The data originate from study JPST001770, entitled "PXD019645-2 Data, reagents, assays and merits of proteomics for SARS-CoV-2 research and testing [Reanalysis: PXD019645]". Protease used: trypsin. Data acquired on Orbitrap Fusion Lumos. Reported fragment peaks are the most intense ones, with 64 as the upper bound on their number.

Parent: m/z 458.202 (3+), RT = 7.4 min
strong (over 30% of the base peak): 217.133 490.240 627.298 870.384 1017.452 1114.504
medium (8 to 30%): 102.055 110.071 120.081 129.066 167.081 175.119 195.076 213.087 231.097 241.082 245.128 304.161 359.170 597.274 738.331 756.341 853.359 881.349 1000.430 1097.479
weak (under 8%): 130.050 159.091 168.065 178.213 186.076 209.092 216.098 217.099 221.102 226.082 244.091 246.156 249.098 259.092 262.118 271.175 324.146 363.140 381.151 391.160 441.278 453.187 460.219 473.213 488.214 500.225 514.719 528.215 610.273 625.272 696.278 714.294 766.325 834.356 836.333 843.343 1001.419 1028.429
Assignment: EEPFNEHWER (prob. 99%)
Molecular formula: C61H81N17O20; Share of listed intensity explained: 82%; Backbone bonds with an ion: 8 of 9; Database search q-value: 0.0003; Measured neutral mass: 1371.584 Da; Residues whose order the peaks leave open: none
Ions assigned: y1 at 175.119, y2 at 304.161, y3 at 490.240, y4 at 627.298, y5 at 756.341, y6 at 870.384, y7 at 1017.452, y8 at 1114.504, b2 at 259.092, y3-NH3 at 473.213, y4-NH3 at 610.273, y5-H2O at 738.331, y6-NH3 at 853.359, y7-NH3 at 1000.430, y7-H2O^2+ at 500.225, y8-NH3 at 1097.479, b2-H2O at 241.082, a1 at 102.055, a2 at 231.097, NE-CO internal at 216.098, PF-CO internal at 217.133, NE-H2O internal at 226.082, NE internal at 244.091, PF internal at 245.128, FN internal at 262.118, HW internal at 324.146, PFN internal at 359.170, NEH-H2O internal at 363.140, NEH internal at 381.151, FNE internal at 391.160, EHW internal at 453.187, EPFN internal at 488.214, FNEH internal at 528.215, PFNEH internal at 625.272, immonium H at 110.071, immonium F at 120.081, immonium W at 159.091